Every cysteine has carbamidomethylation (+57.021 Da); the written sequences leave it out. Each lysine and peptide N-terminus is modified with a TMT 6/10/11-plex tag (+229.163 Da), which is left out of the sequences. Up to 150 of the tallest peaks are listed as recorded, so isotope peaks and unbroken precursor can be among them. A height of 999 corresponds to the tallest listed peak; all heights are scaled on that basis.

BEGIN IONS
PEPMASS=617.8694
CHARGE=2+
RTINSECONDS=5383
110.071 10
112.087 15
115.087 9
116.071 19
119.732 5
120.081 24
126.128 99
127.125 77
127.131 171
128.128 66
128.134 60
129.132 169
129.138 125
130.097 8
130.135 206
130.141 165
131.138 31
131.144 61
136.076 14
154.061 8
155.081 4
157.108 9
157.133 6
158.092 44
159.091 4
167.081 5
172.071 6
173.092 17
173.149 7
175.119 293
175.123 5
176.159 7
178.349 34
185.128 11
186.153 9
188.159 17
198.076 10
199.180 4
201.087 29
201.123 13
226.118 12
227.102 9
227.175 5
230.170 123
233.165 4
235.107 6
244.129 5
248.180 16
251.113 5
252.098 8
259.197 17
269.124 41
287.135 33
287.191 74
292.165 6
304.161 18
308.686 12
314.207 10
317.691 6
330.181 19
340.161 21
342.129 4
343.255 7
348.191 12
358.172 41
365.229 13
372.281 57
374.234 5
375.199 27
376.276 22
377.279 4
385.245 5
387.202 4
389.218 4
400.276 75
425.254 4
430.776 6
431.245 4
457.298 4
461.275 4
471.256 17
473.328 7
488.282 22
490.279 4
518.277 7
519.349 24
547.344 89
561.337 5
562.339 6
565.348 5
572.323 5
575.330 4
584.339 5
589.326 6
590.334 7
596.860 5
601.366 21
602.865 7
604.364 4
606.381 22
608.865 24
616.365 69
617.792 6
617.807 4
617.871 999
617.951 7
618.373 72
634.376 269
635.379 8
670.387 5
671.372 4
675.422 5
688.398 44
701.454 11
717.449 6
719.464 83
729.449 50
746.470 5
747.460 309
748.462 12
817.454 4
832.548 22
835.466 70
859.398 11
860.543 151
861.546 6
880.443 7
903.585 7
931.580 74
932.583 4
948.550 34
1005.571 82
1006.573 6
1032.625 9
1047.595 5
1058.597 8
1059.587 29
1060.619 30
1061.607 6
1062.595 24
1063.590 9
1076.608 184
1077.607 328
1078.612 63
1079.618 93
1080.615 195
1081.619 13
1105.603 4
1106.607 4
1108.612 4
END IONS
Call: GLFSLLAER, probability 99%
Precursor error: -3.4 ppm; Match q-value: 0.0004; Neutral mass: 1233.724 Da
Peak annotations: imm R-NH3 (112.087), imm F (120.081), reporter ion (126.128), reporter ion (127.125), reporter ion (127.131), reporter ion (128.128), reporter ion (128.134), reporter ion (129.132), reporter ion (129.138), reporter ion (130.135), reporter ion (130.141), reporter ion (131.138), reporter ion (131.144), y1-H2O (157.108), LA-CO internal (157.133), y1-NH3 (158.092), AE-CO internal (173.092), y1 (175.119), LA internal (185.128), LL-CO internal (199.180), AE internal (201.087), SL internal (201.123), LL internal (227.175), tag ion (230.170), FS internal (235.107), a1 (259.197), y2-NH3 (287.135), b1 (287.191), y2 (304.161), SLL internal (314.207), LFS-H2O internal (330.181), LFS internal (348.191), y3-NH3 (358.172), a2 (372.281), y3 (375.199), SLLA internal (385.245), b2 (400.276), LFSL internal (461.275), y4-NH3 (471.256), y4 (488.282), a3 (519.349), b3 (547.344), y5-NH3 (584.339), y5 (601.366), a4 (606.381), precursor-H2O++ (608.865), precursor++ (617.871), precursor++ isotope (618.373), b4 (634.376), b4 isotope (635.379), y6-H2O (670.387), y6-NH3 (671.372), y6 (688.398), a5 (719.464), b5-H2O (729.449), b5 (747.460), b5 isotope (748.462), y7-H2O (817.454), a6 (832.548), y7 (835.466), b6 (860.543), b6 isotope (861.546), a7 (903.585), b7 (931.580), b7 isotope (932.583), y8 (948.550), a8 (1032.625), b8 (1060.619)

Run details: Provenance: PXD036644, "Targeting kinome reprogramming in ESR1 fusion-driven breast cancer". Organisms in this study: Homo sapiens and Mus musculus. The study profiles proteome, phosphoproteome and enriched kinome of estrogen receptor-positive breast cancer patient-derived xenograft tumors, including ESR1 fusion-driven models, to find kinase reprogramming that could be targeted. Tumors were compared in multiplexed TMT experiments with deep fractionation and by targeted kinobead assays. Recorded for this sample: material: patient-derived xenograft tumor; clinical group: ER-positive breast cancer; fraction: 05. Cleaved with trypsin. MS2 spectra: HCD, acquired on LTQ Orbitrap.